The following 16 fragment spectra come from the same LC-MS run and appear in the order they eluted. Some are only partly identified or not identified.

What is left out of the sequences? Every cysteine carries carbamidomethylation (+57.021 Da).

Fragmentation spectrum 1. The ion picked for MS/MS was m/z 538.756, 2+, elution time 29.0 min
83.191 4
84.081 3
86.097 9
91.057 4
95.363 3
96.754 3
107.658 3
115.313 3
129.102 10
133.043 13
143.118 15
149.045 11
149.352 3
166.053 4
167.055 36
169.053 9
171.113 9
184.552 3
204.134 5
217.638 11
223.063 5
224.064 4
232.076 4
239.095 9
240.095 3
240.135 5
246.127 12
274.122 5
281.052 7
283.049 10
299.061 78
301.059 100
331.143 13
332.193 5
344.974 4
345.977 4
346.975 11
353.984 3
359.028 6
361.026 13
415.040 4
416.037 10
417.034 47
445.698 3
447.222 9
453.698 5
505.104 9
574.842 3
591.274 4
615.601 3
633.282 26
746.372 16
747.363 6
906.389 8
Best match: VACIGEN(deam)GAGK
Confidence: high
Alternative assignments: none
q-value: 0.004 | Organism: Craspedostauros australis | Observed mass: 1075.497 Da
Fragment assignments: y7 633.28, y8 746.37, a2 143.12, b3 331.14, immonium C(cam) 133.04, y1-H2O 129.10, immonium L/I 86.10, b2 171.11, y5 447.22, y9 906.39, y2 204.13, y4 332.19, y9^2+ 453.70, immonium K-NH3 84.08

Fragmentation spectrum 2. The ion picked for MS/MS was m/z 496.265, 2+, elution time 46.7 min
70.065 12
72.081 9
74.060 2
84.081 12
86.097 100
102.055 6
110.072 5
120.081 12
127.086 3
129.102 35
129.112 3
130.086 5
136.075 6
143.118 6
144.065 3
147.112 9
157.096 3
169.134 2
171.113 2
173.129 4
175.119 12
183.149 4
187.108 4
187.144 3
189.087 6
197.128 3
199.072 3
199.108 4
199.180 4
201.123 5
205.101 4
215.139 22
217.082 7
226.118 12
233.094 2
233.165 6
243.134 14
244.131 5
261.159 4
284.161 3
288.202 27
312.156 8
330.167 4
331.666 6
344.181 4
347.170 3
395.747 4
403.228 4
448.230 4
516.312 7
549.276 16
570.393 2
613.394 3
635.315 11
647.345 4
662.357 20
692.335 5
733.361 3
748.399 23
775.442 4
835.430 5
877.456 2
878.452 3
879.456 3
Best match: LETMIDIR picked at isotope +1
Confidence: fairly high
Alternative assignments: none
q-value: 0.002 | Organism: Craspedostauros australis | Observed mass: 990.515 Da (M+1 peak)
Fragment assignments: immonium L/I 86.10, y2 288.20, y6 748.40, a2 215.14, b2 243.13, y1 175.12, y4 516.31, immonium E 102.06, b3 344.18, y3 403.23, y5 647.35, TM-CO internal 205.10, immonium R 129.11, immonium T 74.06, TM internal 233.09

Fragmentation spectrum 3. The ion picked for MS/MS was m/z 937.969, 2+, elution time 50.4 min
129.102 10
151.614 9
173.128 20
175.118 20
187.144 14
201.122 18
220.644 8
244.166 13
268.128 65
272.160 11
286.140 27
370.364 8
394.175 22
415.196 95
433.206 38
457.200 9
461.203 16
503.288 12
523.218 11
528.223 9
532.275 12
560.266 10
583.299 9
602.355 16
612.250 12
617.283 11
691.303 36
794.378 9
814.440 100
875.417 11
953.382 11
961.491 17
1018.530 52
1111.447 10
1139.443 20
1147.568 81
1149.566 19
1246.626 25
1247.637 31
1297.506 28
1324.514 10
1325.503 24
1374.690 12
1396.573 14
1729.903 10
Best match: SIAN(deam)NQVEGFPDVTQVR
Confidence: low
Alternative assignments: SIANN(deam)QVEGFPDVTQVR - very low
Organism: Craspedostauros australis | Observed mass: 1873.923 Da
Fragment assignments (first sequence): y7 814.44, y10 1147.57, VEG-H2O internal 268.13, y9 1018.53, VEGF internal 433.21, y11 isotope 1247.64, VEG internal 286.14, y11 1246.63, a2 173.13, y1 175.12, b2 201.12, y8 961.49, y5 602.36, a3 244.17, y12 1374.69, y4 503.29, b6-NH3 612.25, b3 272.16, N(deam)NQV internal 457.20

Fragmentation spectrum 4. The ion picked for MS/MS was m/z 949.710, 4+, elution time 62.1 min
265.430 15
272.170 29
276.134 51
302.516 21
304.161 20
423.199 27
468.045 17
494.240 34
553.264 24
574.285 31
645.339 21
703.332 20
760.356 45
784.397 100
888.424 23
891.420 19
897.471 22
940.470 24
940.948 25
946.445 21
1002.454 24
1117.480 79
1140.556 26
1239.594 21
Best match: FQFAPSSIQAGSPNNVQITLDFNTVDNGADAAQAER picked at isotope +2
Confidence: medium
Alternative assignments: none
Observed mass: 3794.811 Da (M+2 peak)
Fragment assignments: y11 1117.48, b2 276.13, y7 760.36, b4 494.24, y5 574.29, b3 423.20, y10 1002.45, y9 888.42, y6 645.34, y2 304.16

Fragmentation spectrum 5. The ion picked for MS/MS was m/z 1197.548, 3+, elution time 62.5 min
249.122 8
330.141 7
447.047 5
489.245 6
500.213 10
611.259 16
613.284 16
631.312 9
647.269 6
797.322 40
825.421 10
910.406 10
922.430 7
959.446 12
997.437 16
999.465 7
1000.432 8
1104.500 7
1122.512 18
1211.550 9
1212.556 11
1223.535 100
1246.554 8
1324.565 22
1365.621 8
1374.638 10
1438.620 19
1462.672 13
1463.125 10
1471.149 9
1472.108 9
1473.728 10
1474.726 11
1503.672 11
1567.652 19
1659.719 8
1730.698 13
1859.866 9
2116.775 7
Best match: EFASTLPGSHVTFVSNNAYENTPESLGECFER picked at isotope +1
Confidence: fairly high
Alternative assignments: none
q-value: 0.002 | Observed mass: 3589.622 Da (M+1 peak)
Fragment assignments: y10 1223.54, y6 797.32, y11 1324.57, y13 1567.65, y12 1438.62, y8 997.44, PESLGE internal 613.28, y4 611.26, b14 isotope 1474.73, y7 910.41, b14 1473.73, b18 1859.87, y26^2+ 1471.15, b6-H2O 631.31, a2 249.12, b3-H2O 330.14

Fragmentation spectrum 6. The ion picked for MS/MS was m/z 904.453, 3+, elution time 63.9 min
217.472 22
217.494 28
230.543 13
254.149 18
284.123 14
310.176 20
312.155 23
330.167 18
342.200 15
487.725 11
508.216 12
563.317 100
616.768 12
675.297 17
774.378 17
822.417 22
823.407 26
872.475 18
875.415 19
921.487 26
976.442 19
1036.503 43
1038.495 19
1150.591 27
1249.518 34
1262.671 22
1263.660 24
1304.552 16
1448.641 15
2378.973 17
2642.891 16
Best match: ELSPGESTTAM(ox)EVVLLDVCVPGVYK picked at isotope +2
Confidence: medium
Alternative assignments: ELSP(ox)GESTTAMEVVLLDVCVPGVYK picked at isotope +2 - very low
Observed mass: 2710.337 Da (M+2 peak)
Fragment assignments (first sequence): y5 563.32, y9 1036.50, b12 1249.52, y8 921.49, b3-H2O 312.16, y7 822.42, y11 1262.67, y2 310.18, VPG internal 254.15, b3 330.17, LLD internal 342.20, PGE internal 284.12

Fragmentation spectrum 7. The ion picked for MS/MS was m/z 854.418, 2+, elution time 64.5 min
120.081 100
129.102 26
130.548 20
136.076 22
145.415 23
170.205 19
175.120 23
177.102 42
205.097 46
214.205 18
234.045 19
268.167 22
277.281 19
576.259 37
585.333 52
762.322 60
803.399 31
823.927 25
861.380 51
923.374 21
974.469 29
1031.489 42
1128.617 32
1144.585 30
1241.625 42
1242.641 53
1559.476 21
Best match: GFFDPLGLVADGDQEK
Confidence: high
Alternative assignments: none
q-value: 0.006 | Organism: Craspedostauros australis | Observed mass: 1706.821 Da | Cleavage: one end was not made by the enzyme
Fragment assignments: immonium F 120.08, y7 762.32, y8 861.38, b2 205.10, y10 1031.49, a2 177.10, y12 1241.63, y5 576.26, y11 1144.59, y9 974.47, y1-H2O 129.10

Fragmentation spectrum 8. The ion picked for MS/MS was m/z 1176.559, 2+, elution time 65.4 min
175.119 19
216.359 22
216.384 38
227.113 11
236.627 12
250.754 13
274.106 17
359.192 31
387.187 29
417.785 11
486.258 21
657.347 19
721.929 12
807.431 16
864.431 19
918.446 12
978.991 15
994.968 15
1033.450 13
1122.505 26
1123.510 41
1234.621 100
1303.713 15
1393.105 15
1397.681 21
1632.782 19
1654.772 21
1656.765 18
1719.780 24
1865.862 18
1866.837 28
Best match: DTGIVFSSM(ox)YPGCIAETALFR picked at isotope +1
Confidence: fairly high
Alternative assignments: none
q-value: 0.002 | Observed mass: 2351.103 Da (M+1 peak)
Fragment assignments: y11 1234.62, a4 359.19, b4 387.19, b5 486.26, y12 1397.68, y1 175.12, y16 1865.86, b3 274.11, y7 807.43

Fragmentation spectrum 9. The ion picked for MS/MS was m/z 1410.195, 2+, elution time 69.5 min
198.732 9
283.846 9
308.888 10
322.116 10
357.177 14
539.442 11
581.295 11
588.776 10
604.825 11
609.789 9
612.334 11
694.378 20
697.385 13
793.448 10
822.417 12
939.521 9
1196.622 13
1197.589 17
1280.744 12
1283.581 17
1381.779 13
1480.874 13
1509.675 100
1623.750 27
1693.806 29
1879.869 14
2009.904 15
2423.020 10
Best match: QLIDQIVEWALPESTSADEVSCTVK picked at isotope +1
Confidence: fairly high
Alternative assignments: none
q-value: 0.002 | Organism: Craspedostauros australis | Observed mass: 2818.375 Da (M+1 peak)
Fragment assignments: y14 1509.68, y16 1693.81, b6-NH3 694.38, y12 1283.58, y17 1879.87, IDQ internal 357.18, b10 1196.62, y7 822.42, b5-NH3 581.30, b7-NH3 793.45, b8 939.52

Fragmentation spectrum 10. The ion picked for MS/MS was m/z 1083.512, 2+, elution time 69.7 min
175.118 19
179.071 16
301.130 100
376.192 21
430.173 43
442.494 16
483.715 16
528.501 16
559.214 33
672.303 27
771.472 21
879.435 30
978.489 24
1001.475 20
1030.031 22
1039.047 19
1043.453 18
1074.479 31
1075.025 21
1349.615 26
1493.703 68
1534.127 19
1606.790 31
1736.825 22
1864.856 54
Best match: YHEELGSEELVQVFESNR picked at isotope +1
Confidence: high
Alternative assignments: none
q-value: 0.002 | Organism: Craspedostauros australis | Observed mass: 2165.009 Da (M+1 peak)
Fragment assignments: b2 301.13, y13 1493.70, y16 1864.86, b3 430.17, b4 559.21, y14 1606.79, prec-NH3^2+ 1074.48, y7 879.44, b5 672.30, y8 978.49, y3 376.19, y17^2+ 1001.48, y1 175.12

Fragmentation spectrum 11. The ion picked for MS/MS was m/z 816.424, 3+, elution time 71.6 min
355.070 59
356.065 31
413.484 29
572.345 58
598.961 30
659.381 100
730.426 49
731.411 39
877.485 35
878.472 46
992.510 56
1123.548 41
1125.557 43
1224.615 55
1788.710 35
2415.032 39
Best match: VGGNINLDRDVAVMDFASGGGIIR picked at isotope +1
Confidence: fairly high
Alternative assignments: none
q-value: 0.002 | Observed mass: 2446.250 Da (M+1 peak)
Fragment assignments: y7 659.38, y6 572.35, y10 992.51, b12 1224.62, y8 730.43, y11 1123.55, y9 877.49

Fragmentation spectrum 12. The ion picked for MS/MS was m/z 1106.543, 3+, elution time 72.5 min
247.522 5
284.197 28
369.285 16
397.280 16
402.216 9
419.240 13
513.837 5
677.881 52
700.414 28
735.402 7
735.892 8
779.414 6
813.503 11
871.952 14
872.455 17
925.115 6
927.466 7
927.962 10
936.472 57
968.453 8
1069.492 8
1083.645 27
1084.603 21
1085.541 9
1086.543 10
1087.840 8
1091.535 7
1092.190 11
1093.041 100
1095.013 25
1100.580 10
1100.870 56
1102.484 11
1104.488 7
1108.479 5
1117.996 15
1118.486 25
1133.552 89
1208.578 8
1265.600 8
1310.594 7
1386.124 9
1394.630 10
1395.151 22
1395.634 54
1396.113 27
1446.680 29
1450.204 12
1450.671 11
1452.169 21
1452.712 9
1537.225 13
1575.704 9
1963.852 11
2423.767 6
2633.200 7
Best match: IIGLLGSNNNDPTDEWSDRDGNVLPLAPFR and a sodium ion in place of a proton (+21.982 Da), position not fixed by the fragments
Confidence: low
Alternative assignments: none
Observed mass: 3316.607 Da
Fragment assignments: y19^2+ 1093.04, b11 1133.55, y16^2+ 936.47, prec-NH3^3+ 1100.87, y25-H2O^2+ 1395.63, y12^2+ 677.88, b14 1446.68, y6 700.41, b3 284.20, y25-NH3^2+ 1396.11, y10 1083.65, y26-H2O^2+ 1452.17, y15^2+ isotope 872.46, b4 397.28, a4 369.29, b20^2+ 1118.00, y15^2+ 871.95, y28-H2O^2+ 1537.23, y3 419.24, b27^2+ 1450.20, y7 813.50, b18 1963.85, y16-NH3^2+ 927.96, b15 1575.70, y3-NH3 402.22, y13^2+ 735.40, y16-H2O^2+ 927.47

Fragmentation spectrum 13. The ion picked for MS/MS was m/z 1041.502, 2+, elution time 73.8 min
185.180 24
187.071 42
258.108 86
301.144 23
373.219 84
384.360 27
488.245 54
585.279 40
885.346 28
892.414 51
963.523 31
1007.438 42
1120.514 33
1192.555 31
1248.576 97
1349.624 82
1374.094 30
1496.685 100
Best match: DAAVDLFTGALDAAFDDPTR picked at isotope +1
Confidence: high
Alternative assignments: none
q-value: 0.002 | Organism: Craspedostauros australis | Observed mass: 2080.989 Da (M+1 peak)
Fragment assignments: y14 1496.69, y12 1248.58, b3 258.11, y3 373.22, y13 1349.62, y4 488.25, y8 892.41, b2 187.07, y9 1007.44, b6 585.28, y10 1120.51

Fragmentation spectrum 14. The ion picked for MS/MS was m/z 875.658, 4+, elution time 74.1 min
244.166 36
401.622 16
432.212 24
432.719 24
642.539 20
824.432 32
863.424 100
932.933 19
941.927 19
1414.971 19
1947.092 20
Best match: LVDKDGGNTKYDEGLDDEITGDDGIPFEVSER picked at isotope +1
Confidence: low
Alternative assignments: none
Observed mass: 3498.603 Da (M+1 peak)
Fragment assignments: y7 863.42, y7^2+ 432.21

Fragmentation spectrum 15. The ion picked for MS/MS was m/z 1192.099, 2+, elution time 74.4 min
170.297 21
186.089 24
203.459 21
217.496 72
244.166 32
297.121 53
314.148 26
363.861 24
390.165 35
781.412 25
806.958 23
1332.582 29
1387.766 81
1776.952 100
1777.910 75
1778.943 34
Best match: QGQYEPYEPEEVVASLFIGVK picked at isotope +1
Confidence: low
Alternative assignments: none
Observed mass: 2382.183 Da (M+1 peak)
Fragment assignments: y16 1776.95, y13 1387.77, b3-NH3 297.12, YEP internal 390.17, b3 314.15, b2 186.09

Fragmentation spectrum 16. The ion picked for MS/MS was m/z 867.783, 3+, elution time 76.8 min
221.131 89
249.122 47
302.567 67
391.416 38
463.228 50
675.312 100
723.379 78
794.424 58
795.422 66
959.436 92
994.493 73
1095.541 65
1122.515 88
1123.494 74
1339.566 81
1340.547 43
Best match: GLVNAEGGPLIDIQQTAEAFLSSNR picked at isotope +1
Confidence: low
Alternative assignments: none
Observed mass: 2600.327 Da (M+1 peak)
Fragment assignments: y6 723.38, y9 994.49, y7 isotope 795.42, y10 1095.54, y7 794.42, y4 463.23

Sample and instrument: The sample was prepared from Craspedostauros australis. Urea/DTT frustule extract or anion-exchange purified FACs run on 6% SDS-PAGE, bands or gel pieces excised, in-gel trypsin digest; nanoLC C18 (30 or 90 min gradient) on Q Exactive HF, DDA. Sample details: material: frustule (cell wall) extract. Protein cleavage by trypsin. MS instrument: Q Exactive HF.